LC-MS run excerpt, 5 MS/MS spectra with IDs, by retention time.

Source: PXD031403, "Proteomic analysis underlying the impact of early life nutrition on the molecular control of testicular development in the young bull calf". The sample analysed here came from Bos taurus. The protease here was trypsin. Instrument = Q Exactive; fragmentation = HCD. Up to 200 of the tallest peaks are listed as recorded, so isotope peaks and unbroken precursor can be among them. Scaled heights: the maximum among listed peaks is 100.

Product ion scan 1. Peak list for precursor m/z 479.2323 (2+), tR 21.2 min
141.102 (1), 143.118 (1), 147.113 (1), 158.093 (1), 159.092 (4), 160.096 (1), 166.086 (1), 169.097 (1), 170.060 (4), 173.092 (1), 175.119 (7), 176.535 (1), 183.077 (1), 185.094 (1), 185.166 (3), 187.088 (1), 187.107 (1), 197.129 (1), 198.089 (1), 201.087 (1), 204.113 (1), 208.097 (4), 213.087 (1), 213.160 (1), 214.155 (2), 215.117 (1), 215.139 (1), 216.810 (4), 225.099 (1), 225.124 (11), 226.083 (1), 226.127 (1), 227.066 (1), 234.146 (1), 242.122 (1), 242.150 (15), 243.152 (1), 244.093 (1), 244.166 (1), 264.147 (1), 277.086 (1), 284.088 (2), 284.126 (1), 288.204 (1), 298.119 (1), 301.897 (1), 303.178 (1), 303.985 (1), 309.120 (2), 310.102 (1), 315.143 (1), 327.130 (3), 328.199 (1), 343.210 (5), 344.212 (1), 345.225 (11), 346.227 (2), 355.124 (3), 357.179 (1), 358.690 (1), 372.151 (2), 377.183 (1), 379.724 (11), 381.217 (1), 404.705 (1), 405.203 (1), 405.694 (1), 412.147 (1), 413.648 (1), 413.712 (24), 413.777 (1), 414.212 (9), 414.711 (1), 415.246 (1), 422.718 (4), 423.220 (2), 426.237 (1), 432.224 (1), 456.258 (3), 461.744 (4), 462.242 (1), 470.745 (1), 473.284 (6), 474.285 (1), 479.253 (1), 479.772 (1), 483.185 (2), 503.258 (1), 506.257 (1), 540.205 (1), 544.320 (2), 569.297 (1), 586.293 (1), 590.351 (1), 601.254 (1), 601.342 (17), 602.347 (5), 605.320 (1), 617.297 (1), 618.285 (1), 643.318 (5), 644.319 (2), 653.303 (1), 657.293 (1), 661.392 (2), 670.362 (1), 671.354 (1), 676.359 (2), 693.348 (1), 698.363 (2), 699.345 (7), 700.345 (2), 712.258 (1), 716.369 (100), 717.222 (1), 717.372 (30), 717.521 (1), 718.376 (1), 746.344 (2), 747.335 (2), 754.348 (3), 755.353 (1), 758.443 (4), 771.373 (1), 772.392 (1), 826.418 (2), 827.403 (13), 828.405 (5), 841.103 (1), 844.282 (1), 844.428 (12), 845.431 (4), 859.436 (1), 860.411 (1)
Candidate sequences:
1. WQGQDPAR, 0.90
Modified residues: none
Protein: Sialoadhesin (SIGLEC1, E1BGL8)
Protein's organism: Bos taurus
Measured neutral mass: 956.450 Da
Stretches of unproven order: Q4-D5, P6-A7
Labelled peaks: y(1) (175.119), y(3) (343.210), y(5) (586.293), y(6) (643.318), y(7) (771.373), b(2) (315.143), y(1)-NH3 (158.093), y(7)-NH3 (754.348), y(7)-H2O 2+ (377.183), b(2)-NH3 (298.119), W immonium (159.092), W immonium 13C (160.096), y(3) 13C (344.212), y(6) 13C (644.319), y(7)-NH3 13C (755.353)

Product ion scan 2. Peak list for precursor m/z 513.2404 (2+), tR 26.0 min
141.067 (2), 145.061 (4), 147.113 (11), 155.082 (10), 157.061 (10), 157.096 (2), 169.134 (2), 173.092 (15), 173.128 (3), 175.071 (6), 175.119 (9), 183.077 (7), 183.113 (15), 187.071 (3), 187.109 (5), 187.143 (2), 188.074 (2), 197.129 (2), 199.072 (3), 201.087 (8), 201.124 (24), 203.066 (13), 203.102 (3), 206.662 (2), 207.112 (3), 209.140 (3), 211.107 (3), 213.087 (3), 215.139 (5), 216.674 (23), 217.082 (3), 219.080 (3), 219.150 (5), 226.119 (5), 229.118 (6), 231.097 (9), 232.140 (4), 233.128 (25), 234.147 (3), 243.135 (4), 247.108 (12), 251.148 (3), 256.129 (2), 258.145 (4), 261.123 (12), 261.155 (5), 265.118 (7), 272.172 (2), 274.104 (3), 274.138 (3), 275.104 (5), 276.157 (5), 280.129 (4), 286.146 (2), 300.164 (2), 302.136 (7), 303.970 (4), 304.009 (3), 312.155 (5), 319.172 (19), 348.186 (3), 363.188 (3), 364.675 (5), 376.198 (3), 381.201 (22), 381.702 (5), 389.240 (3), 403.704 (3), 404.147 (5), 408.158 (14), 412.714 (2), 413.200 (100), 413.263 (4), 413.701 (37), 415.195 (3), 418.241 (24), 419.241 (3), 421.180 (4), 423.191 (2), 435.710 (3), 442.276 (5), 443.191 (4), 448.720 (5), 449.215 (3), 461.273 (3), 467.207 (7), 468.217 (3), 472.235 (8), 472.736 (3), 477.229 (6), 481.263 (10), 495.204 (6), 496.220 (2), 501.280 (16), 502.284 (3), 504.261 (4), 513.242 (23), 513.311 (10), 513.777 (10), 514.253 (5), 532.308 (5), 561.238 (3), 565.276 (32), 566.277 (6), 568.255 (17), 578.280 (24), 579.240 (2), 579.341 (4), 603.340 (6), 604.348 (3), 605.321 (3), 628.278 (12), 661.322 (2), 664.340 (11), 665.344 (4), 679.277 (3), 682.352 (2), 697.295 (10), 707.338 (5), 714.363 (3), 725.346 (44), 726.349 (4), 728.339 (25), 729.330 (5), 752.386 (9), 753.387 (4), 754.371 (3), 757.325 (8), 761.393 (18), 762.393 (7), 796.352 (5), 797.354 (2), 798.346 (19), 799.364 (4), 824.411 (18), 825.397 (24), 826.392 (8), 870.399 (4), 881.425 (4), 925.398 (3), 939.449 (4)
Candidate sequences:
1. EAPYM(ox)VSGR, 0.99
Modified residues: oxidation on M5
Protein: Golgin A3 (GOLGA3, A0AAA9SFD3)
Protein's organism: Bos taurus
Measured neutral mass: 1024.466 Da
Stretches of unproven order: none
Labelled peaks: y(1) (175.119), y(2) (232.140), y(3) (319.172), y(4) (418.241), y(5) (565.276), y(6) (728.339), y(6) 2+ (364.675), y(7) (825.397), y(7) 2+ (413.200), y(8) 2+ (448.720), b(2) (201.087), y(5)-CH4SO (501.280), y(5)-H2O 2+ (274.138), y(6)-CH4SO (664.340), y(7)-CH4SO (761.393), y(7)-CH4SO 2+ (381.201), b(2)-H2O (183.077), b(3)-H2O (280.129), b(4)-H2O (443.191), a(2) (173.092), parent 2+ (513.242), internal PYM(ox) (408.158), y(7)-CH4SO 2+ 13C (381.702), y(7) 2+ 13C (413.701), y(4) 13C (419.241), y(5)-CH4SO 13C (502.284), y(5) 13C (566.277), y(6)-CH4SO 13C (665.344), y(7)-CH4SO 13C (762.393), y(7) 13C (826.392)

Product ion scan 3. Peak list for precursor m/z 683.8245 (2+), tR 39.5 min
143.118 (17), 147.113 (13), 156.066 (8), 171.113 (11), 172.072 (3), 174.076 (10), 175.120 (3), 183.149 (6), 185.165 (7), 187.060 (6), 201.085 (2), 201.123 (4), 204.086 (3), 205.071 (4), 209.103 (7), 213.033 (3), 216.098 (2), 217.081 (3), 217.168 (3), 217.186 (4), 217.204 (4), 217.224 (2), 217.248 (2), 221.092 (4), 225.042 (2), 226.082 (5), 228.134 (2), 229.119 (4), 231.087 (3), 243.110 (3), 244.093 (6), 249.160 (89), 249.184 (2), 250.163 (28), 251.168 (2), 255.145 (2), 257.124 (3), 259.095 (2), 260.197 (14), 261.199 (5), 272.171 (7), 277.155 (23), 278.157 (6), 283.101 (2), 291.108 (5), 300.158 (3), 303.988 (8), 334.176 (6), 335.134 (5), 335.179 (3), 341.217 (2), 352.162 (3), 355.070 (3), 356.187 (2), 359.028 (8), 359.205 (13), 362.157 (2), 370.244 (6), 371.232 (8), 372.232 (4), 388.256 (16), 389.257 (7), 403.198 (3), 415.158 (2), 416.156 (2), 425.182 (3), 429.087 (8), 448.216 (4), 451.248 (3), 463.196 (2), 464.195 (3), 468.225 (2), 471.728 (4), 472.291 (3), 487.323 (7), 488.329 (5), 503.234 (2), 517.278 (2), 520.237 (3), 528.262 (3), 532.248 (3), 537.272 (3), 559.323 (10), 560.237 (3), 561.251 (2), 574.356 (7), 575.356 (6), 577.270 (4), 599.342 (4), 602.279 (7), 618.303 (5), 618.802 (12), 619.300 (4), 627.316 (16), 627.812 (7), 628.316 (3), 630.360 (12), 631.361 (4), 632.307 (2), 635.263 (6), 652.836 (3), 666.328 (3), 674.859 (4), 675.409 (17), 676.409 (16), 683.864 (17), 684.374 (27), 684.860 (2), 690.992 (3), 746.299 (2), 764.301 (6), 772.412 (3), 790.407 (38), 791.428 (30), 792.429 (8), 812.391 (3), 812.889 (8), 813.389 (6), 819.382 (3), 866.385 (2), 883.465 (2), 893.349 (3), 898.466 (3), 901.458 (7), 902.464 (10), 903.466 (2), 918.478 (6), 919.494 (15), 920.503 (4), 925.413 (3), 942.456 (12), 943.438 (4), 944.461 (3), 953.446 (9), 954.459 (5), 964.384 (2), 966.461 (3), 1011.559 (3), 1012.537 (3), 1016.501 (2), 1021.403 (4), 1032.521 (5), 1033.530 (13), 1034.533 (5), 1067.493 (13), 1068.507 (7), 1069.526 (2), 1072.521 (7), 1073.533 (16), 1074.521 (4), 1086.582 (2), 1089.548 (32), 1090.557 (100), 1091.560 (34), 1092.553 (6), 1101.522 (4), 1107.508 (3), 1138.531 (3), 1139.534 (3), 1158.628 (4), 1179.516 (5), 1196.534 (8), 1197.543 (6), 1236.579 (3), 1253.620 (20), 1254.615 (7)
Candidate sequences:
1. AVENYC(cam)ASISPR, 0.90
Modified residues: carbamidomethylation on C6
Protein: Reversion-inducing cysteine-rich protein with Kazal motifs (RECK, E1BCI6)
Protein's organism: Bos taurus
Measured neutral mass: 1365.634 Da
Stretches of unproven order: A1-V2
Labelled peaks: y(1) (175.120), y(2) (272.171), y(3) (359.205), y(4) (472.291), y(5) (559.323), y(6) (630.360), y(8) (953.446), y(9) (1067.493), y(10) (1196.534), b(2) (171.113), b(3) (300.158), b(5) (577.270), y(2)-NH3 (255.145), y(8)-H2O 2+ (468.225), y(10)-NH3 (1179.516), b(5)-NH3 (560.237), a(2) (143.118), y(6) 13C (631.361), y(10) 13C (1197.543)
Probably mixed in: IYGNQDTSVQLK/2 at m/z 683.35, with y(1) (147.113), y(2) (260.197), b(2) (277.155), b(3) (334.176), y(3) (388.256), y(4) (487.323), y(5) (574.356), y(6) (675.409)

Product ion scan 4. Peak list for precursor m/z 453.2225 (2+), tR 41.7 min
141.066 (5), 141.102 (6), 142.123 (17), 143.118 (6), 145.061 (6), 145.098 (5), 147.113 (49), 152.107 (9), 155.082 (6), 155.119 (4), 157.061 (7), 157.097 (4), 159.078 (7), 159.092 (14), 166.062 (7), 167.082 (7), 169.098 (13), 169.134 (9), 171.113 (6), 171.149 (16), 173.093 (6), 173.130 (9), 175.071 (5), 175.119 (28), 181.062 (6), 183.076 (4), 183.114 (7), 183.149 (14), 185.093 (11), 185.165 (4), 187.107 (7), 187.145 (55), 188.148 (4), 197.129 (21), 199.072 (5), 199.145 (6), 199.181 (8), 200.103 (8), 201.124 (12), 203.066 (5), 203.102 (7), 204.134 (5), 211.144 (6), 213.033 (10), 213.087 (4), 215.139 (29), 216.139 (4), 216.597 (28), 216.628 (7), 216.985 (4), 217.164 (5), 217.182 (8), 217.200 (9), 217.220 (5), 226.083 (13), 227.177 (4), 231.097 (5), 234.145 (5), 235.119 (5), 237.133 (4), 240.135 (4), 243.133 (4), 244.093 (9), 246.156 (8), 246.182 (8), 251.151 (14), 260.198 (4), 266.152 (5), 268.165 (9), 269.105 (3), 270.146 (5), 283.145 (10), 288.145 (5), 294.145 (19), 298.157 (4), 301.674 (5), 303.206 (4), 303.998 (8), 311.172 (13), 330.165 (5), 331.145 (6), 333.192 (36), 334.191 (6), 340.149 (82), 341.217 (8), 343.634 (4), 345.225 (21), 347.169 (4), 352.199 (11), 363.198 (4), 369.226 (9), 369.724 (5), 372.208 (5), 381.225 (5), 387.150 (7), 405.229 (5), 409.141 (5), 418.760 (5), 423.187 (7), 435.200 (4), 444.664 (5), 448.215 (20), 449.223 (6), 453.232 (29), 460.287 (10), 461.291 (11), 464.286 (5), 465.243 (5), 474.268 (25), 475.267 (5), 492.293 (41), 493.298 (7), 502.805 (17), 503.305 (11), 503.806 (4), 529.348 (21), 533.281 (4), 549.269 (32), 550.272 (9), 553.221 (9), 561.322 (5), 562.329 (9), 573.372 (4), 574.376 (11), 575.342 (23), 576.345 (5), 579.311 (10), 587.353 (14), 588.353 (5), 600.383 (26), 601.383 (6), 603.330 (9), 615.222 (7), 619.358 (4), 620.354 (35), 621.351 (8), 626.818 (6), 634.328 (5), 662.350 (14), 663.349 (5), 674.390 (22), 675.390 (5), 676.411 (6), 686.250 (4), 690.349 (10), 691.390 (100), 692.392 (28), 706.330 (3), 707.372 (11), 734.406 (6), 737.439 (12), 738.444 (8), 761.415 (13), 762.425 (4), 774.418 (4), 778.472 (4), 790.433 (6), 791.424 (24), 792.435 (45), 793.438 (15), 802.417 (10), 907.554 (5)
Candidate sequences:
1. ENITDWK, 0.98
Modified residues: none
Protein: ribose-phosphate diphosphokinase (PRPS2, F6RJ91)
Protein's organism: Bos taurus
Measured neutral mass: 904.430 Da
Stretches of unproven order: E1-N2
Labelled peaks: y(1) (147.113), y(2) (333.192), y(3) (448.215), y(4) (549.269), y(5) (662.350), b(2) (244.093), b(2)-H2O (226.083), b(3)-NH3 (340.149), W immonium (159.092), y(3) 13C (449.223), y(4) 13C (550.272), y(5) 13C (663.349)
Probably mixed in: LTAQFVAR/2 at m/z 453.26, with y(1) (175.119), b(2) (215.139), y(2) (246.156), y(3) (345.225), y(4) (492.293), y(5) (620.354), y(6) (691.390), y(7) (792.435)

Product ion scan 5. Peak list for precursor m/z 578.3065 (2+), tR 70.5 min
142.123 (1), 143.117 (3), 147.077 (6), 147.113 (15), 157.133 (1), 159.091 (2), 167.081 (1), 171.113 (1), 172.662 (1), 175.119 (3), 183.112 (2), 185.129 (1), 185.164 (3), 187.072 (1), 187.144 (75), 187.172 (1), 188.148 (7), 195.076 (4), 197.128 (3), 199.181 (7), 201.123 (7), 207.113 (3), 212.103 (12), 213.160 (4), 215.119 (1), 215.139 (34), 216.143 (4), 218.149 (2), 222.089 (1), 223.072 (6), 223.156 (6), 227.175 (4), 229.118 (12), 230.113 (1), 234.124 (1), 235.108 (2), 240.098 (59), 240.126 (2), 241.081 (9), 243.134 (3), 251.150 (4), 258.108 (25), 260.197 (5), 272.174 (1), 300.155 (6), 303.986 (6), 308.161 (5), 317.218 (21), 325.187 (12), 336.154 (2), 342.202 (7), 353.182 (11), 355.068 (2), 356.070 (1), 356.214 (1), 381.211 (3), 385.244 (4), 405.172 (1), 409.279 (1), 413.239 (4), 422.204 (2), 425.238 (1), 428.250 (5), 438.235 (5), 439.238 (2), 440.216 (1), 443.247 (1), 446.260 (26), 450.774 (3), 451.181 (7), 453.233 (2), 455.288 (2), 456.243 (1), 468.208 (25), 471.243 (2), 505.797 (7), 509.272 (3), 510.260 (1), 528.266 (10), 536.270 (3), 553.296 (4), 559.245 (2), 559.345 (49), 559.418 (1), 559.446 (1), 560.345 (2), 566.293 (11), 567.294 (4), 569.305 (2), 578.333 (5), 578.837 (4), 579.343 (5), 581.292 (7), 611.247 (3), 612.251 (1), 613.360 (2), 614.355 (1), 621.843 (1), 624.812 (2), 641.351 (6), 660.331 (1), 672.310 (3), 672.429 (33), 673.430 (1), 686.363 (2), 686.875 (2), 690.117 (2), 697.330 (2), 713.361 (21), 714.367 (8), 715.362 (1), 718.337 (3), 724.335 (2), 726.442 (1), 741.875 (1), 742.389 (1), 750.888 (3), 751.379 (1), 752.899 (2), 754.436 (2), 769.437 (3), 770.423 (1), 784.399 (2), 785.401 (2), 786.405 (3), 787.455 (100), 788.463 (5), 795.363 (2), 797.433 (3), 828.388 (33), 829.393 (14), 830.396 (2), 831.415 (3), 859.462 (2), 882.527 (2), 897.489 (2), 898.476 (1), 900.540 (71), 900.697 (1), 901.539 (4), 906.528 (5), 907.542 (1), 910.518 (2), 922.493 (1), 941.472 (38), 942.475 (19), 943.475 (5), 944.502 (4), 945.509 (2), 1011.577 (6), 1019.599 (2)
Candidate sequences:
1. TLIDFGAGYAK, 0.99
Modified residues: none
Protein: Poly [ADP-ribose] polymerase 1 (PARP1, P18493)
Protein's organism: Bos taurus
Measured neutral mass: 1154.598 Da
Stretches of unproven order: T1-L2
Labelled peaks: y(1) (147.113), y(2) (218.149), y(3) (381.211), y(4) (438.235), y(5) (509.272), y(6) (566.293), y(7) (713.361), y(8) (828.388), y(9) (941.472), y(9) 2+ (471.243), b(2) (215.139), b(4) (443.247), y(2)-NH3 (201.123), b(2)-H2O (197.128), b(4)-H2O (425.238), a(2) (187.144), parent-H2O 2+ (569.305), internal LID (342.202), a(2) 13C (188.148), b(2) 13C (216.143), y(4) 13C (439.238), y(6) 13C (567.294), y(7) 13C (714.367), y(8) 13C (829.393), y(8) 13C2 (830.396), y(9) 13C (942.475), y(9) 13C2 (943.475)